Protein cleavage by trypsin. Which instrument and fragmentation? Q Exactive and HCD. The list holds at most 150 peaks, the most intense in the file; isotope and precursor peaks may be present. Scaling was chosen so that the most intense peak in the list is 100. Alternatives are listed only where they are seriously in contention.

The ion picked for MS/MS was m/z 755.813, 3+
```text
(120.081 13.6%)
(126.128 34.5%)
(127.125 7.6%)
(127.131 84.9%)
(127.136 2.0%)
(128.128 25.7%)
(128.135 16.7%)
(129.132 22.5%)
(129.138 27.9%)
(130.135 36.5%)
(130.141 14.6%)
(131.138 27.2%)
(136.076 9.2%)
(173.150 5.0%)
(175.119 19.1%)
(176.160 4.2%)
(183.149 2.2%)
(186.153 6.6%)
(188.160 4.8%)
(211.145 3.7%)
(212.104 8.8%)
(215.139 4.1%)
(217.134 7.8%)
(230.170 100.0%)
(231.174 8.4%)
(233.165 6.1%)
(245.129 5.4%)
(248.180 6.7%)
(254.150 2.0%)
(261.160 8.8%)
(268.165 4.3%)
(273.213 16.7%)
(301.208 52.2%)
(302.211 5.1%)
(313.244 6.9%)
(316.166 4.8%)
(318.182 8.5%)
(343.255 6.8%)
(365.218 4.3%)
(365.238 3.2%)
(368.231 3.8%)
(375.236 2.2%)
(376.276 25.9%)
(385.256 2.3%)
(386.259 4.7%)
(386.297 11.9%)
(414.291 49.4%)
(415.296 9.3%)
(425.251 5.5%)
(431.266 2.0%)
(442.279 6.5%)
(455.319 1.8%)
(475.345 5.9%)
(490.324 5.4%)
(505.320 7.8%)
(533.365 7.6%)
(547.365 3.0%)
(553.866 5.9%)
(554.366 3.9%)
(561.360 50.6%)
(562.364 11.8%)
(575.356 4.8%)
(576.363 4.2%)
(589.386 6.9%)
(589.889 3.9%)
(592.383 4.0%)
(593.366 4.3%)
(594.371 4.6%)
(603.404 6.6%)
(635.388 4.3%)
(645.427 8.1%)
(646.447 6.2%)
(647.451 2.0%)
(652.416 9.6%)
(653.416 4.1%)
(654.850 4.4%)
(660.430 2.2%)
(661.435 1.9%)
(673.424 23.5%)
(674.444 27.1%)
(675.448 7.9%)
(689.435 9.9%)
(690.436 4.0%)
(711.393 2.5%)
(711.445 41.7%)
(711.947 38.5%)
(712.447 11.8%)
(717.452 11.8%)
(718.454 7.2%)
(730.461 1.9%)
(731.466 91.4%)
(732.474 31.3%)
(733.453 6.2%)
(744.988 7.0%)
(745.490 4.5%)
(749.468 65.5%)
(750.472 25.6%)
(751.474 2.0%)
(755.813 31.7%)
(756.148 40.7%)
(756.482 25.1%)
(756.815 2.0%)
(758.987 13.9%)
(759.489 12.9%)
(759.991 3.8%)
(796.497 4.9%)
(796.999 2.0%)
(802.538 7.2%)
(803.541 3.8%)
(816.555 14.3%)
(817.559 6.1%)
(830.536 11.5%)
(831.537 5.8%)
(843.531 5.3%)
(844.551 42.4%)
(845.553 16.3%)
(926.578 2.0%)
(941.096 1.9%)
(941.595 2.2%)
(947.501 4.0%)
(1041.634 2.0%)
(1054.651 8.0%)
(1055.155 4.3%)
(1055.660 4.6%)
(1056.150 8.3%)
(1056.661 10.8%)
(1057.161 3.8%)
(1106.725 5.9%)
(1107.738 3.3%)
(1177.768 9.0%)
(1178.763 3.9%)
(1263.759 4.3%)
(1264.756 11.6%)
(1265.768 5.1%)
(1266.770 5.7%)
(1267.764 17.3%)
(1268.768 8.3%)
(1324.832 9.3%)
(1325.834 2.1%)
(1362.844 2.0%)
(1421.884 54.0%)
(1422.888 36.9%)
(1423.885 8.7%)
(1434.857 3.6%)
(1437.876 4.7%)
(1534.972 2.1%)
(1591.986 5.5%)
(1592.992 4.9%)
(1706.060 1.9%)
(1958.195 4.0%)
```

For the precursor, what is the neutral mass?
Computed: 2264.417 Da. Method: (m/z − 1.00728) × 3.

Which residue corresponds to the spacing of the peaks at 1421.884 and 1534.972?
With a residue mass of 113.084, leucine or isoleucine (L/I) matches the gap of 113.088.

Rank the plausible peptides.
[+229.1629]-AIFLGIPFAK[+229.1629]PPLGPLR (confidence 99%)

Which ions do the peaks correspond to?
imm. F at 120.081, tag reporter at 126.128, tag reporter at 127.125, tag reporter at 127.131, tag reporter at 127.136, tag reporter at 128.128, tag reporter at 128.135, tag reporter at 129.132, tag reporter at 129.138, tag reporter at 130.135, tag reporter at 130.141, tag reporter at 131.138, y1 at 175.119, int IP-CO at 183.149, int IP at 211.145, int PF-CO at 217.134, tag ion at 230.170, tag ion+i at 231.174, int IF-CO at 233.165, int PF at 245.129, int IF at 261.160, int GIP at 268.165, a1 at 273.213, b1 at 301.208, b1+i at 302.211, int PFA at 316.166, int FLG at 318.182, int PPLG at 365.218, y3-NH3 at 368.231, y7²⁺ at 375.236, y3 at 385.256, a2 at 386.297, b2 at 414.291, b2+i at 415.296, y4-NH3 at 425.251, int IFLG at 431.266, y4 at 442.279, int K[+229.1629]P at 455.319, a3 at 533.365, y8²⁺ at 553.866, y8²⁺+i at 554.366, b3 at 561.360, b3+i at 562.364, int PPLGPL at 575.356, y9²⁺ at 589.386, y9²⁺+i at 589.889, y6-NH3 at 635.388, a4 at 646.447, a4+i at 647.451, y6 at 652.416, y6+i at 653.416, int PFAK[+229.1629] at 673.424, b4 at 674.444, b4+i at 675.448, y11²⁺ at 711.445, y11²⁺+i at 711.947, y11²⁺+2i at 712.447, b5 at 731.466, b5+i at 732.474, y7 at 749.468, y7+i at 750.472, y7+2i at 751.474, prec³⁺ at 755.813, prec³⁺+i at 756.148, prec³⁺+2i at 756.482, prec³⁺+3i at 756.815, b10²⁺ at 758.987, b10²⁺+i at 759.489, b10²⁺+2i at 759.991, y13²⁺ at 796.497, y13²⁺+i at 796.999, a6 at 816.555, a6+i at 817.559, b6 at 844.551, b6+i at 845.553, y15²⁺ at 926.578, b14²⁺ at 941.096, b14²⁺+i at 941.595, y8 at 1106.725, y8+i at 1107.738, y9 at 1177.768, y9+i at 1178.763, y10 at 1324.832, y10+i at 1325.834, y11 at 1421.884, y11+i at 1422.888, y11+2i at 1423.885, y12 at 1534.972, y13 at 1591.986, y13+i at 1592.992

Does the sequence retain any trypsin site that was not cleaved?
Missed cleavages: none.

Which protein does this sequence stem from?
Liver carboxylesterase 1 (CES1, P23141), residues 48 to 64.

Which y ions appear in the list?
y1, y3, y4, y6, y7, y8, y9, y10, y11, y12, y13 and y15.